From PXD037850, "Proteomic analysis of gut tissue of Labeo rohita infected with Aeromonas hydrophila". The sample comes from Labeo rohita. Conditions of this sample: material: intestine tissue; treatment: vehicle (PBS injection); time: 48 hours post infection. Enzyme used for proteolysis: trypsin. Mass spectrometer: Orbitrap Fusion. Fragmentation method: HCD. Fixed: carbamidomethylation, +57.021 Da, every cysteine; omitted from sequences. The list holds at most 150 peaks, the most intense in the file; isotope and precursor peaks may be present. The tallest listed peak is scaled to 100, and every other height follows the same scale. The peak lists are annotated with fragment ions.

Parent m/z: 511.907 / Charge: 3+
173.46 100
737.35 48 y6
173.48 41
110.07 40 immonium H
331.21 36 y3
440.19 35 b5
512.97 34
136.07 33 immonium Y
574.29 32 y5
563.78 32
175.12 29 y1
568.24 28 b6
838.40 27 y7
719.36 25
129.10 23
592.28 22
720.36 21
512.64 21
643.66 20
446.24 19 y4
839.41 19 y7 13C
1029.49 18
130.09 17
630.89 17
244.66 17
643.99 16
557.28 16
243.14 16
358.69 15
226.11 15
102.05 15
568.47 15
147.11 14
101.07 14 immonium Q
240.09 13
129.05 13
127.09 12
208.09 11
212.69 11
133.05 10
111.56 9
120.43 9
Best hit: HGSSAQQTYQDGVR
Confidence: firm
Chemical formula: C62H96N22O24
Monoisotopic mass: 1532.6968 Da
Matched intensity: 37%
Observed mass: 1532.699 Da
Residues the ladder does not order: H1-A5, G12-V13